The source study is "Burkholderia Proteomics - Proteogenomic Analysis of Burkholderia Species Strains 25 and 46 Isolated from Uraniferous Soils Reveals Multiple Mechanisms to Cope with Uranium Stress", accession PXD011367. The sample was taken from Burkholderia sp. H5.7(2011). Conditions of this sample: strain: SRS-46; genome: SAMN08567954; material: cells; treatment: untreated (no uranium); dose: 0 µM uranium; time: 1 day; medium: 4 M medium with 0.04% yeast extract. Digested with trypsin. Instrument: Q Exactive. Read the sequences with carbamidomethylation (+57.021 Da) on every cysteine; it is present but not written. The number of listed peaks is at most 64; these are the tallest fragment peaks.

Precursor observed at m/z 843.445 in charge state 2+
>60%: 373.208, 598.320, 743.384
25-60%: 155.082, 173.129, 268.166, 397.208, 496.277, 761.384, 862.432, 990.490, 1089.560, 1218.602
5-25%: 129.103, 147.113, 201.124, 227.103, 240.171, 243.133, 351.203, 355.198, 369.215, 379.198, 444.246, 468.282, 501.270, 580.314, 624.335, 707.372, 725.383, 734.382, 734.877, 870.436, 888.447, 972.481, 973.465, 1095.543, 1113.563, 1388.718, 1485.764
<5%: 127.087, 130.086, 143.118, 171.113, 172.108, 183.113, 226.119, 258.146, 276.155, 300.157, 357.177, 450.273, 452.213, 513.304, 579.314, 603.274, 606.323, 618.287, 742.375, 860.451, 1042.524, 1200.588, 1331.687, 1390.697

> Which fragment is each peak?
147.113 is y1, 276.155 is y2, 373.208 is y3, 444.246 is y4, 501.270 is y5, 598.320 is y6, 761.384 is y7, 862.432 is y8, 990.490 is y9, 1089.560 is y10, 1218.602 is y11, 1331.687 is y12, 1388.718 is y13, 1485.764 is y14, 743.384 is y14++, 201.124 is b2, 355.198 is b4, 468.282 is b5, 129.103 is y1-H2O, 130.086 is y1-NH3, 258.146 is y2-H2O, 580.314 is y6-H2O, 972.481 is y9-H2O, 973.465 is y9-NH3, 1200.588 is y11-H2O, 734.382 is y14-H2O++, 734.877 is y14-NH3++, 183.113 is b2-H2O, 450.273 is b5-H2O, 579.314 is b6-H2O, 173.129 is a2, 127.087 is int(PG-CO), 143.118 is int(GI-CO), 155.082 is int(PG), 171.113 is int(GI), 226.119 is int(PGA), 227.103 is int(PE), 243.133 is int(IE), 268.166 is int(PGI), 300.157 is int(GIE), 357.177 is int(EVQ), 397.208 is int(PGIE), 452.213 is int(PGAPE), 496.277 is int(PGIEV), 624.335 is int(PGIEVQ)

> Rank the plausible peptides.
* TVPGIEVQTYPGAPEK	firm

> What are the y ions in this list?
y1, y2, y3, y4, y5, y6, y7, y8, y9, y10, y11, y12, y13 and y14.

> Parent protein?
Transporter substrate-binding domain-containing protein (JAO13_39870, A0A8I1AWZ4, Burkholderia cepacia), residues 162 to 177 (not unique: other genes encoding it, 6).

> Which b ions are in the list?
b2, b4 and b5.

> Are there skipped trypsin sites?
Zero.